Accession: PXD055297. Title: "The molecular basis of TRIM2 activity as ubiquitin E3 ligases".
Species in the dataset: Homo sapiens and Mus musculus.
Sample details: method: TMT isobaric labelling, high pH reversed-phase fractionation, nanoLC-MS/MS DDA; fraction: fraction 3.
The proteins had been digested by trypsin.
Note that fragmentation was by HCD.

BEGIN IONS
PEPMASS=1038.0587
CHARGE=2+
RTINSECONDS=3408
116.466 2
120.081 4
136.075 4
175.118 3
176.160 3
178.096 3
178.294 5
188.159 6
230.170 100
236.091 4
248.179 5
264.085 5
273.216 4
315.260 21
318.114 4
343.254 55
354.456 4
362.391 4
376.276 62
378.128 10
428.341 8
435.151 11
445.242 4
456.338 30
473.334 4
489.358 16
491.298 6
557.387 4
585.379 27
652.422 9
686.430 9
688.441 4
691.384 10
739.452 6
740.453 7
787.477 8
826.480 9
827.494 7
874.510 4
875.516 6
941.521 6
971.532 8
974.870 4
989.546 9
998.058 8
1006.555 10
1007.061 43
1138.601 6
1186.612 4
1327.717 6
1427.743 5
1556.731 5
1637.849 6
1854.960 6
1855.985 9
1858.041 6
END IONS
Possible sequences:
  [+229.1629]-LIETTSNM[+15.9949]NSSYIK[+229.1629] (prob. 99%)
PTMs: a TMT 6/10/11-plex tag on the N-terminus, oxidation on M8 and a TMT 6/10/11-plex tag on K14 | Calculated mass: 2074.1022 Da | Matched intensity: 60% | Bonds covered: 11 of 13 | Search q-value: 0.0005 | Protein: Transcriptional regulator ATRX (Atrx, Q61687) | Position in protein: 360-373 | Taxon: Mus musculus | Order taken from the database: N7-N9
Annotated peaks:
  136.08 Imm-Y
  230.17 whole tag
  315.26 a1
  343.25 b1
  376.28 y1
  428.34 a2
  456.34 b2
  489.36 y2
  557.39 a3
  585.38 b3
  652.42 y3
  686.43 b4
  739.45 y4
  787.48 b5
  826.48 y5
  874.51 b6
  971.53 b7-NH3